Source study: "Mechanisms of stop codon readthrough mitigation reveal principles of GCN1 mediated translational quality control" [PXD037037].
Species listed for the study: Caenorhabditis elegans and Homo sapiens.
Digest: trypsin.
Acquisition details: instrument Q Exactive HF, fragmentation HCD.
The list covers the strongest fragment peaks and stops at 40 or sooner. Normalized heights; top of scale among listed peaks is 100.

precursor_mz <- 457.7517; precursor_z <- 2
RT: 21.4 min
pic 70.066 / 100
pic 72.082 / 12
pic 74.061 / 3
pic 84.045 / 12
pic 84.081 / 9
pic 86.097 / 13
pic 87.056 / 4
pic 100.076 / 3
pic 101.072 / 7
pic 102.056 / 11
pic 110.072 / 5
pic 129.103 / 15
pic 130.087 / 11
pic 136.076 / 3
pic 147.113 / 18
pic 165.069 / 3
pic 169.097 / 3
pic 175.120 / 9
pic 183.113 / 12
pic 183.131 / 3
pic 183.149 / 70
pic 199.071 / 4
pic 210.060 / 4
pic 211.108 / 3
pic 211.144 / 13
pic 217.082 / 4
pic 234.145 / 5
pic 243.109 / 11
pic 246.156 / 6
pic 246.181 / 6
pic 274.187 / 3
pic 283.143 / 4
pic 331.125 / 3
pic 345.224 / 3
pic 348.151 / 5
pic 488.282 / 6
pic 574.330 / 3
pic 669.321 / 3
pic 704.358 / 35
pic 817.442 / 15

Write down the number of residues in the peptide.
Its length is 8 residues.

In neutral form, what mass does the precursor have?
First m/z − 1.00728, then × 2: 913.489 Da.

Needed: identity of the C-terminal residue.
K, lysine.

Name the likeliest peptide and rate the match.
PLSENQVK
Estimated confidence: 98%

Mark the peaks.
147.113 y1+
246.181 y2+
488.282 y4+
704.358 y6+
817.442 y7+
211.144 b2+
669.321 b6+
129.103 y1-H2O+
130.087 y1-NH3+
183.149 a2+
199.071 int SE-H2O
217.082 int SE
243.109 int NQ
331.125 int SEN
70.066 immonium P
72.082 immonium V
84.045 immonium E-H2O
84.081 immonium K-NH3
86.097 immonium L/I
87.056 immonium N
101.072 immonium Q
102.056 immonium E

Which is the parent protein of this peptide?
Serine/threonine-protein phosphatase 2A catalytic subunit (let-92, G5EGK8, Caenorhabditis elegans), residues 31 to 38.

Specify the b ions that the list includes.
b2 and b6.

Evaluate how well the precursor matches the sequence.
From the calculated m/z, 457.7507, an error of +2.1 ppm follows.

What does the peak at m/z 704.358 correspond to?
What appears at m/z 704.358 is y6+, namely the last 6 residues (SENQVK), charge 1+.